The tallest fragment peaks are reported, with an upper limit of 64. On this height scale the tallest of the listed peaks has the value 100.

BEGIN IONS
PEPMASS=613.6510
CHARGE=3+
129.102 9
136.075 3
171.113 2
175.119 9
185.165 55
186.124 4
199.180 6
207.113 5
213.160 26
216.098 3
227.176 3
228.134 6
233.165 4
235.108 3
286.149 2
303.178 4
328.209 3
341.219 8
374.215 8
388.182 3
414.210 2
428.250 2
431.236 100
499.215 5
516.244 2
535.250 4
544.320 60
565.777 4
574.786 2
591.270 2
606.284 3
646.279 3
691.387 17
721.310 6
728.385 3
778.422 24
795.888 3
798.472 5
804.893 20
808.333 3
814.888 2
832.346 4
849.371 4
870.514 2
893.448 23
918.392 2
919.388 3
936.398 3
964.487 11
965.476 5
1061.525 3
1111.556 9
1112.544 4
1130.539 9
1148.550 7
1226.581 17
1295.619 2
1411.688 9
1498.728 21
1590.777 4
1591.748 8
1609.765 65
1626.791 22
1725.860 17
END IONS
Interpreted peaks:
y1 +R 175.12
y2 +Q 303.18
y3 +A 374.22
y4 +G 431.24
y5 +L 544.32
y6 +F 691.39
y7 +S 778.42
y8 +D 893.45
y9 +A 964.49
y10 +F 1111.56
y11 +D 1226.58
y13 +GK 1411.69
y14 +S 1498.73
y15 +Q 1626.79
y16 +V 1725.86
b2 +IV 213.16
b3 +Q 341.22
b4 +S 428.25
b7 +GKD 728.39
b10 +FAD 1061.53
b11 +S 1148.55
b11++ 574.79
b12 +F 1295.62
y2-NH3 286.15
y4-NH3 414.21
y15-NH3 1609.77
y15-H2O++ 804.89
b11-H2O 1130.54
b11-H2O++ 565.78
a2 185.17
internal-LG 171.11
internal-GK 186.12
internal-SF-CO 207.11
internal-QS 216.10
internal-VQ 228.13
internal-SF 235.11
internal-SGKD 388.18
Potential peptides:
- IVQSGKDFADSFLGAQR [near certain]
Modifications: none
Explained intensity: 85%
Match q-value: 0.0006
Order not fixed by the main ion series: G5-K6

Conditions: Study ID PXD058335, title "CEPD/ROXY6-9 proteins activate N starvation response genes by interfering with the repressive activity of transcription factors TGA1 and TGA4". Source species: Arabidopsis thaliana. Proximity labeling (TurboID) was used to identify proteins near the glutaredoxin-like protein ROXY9/CEPD in Arabidopsis roots, to understand how CEPDs activate nitrogen starvation response genes through TGA1/TGA4 transcription factors. Roots from UBQ10:HA2-TurboID-ROXY9 lines (cepd quadruple mutant background) and a UBQ10:HA2-TurboID control line, grown under full-nutrition or full-to-low nitrogen transfer regimes, were biotin-labeled in 4 independent experiments. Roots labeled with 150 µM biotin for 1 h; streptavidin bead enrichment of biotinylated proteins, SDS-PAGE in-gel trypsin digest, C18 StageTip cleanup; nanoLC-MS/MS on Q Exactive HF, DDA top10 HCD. Sample details: strain: Col-0; material: root; treatment: biotin 150 µM, 1 h; extract: streptavidin pull-down of biotinylated proteins. The proteins underwent trypsin digestion. Source instrument: Q Exactive HF. Fragment m/z values are singly charged equivalents where a charge could be assigned, and as recorded otherwise.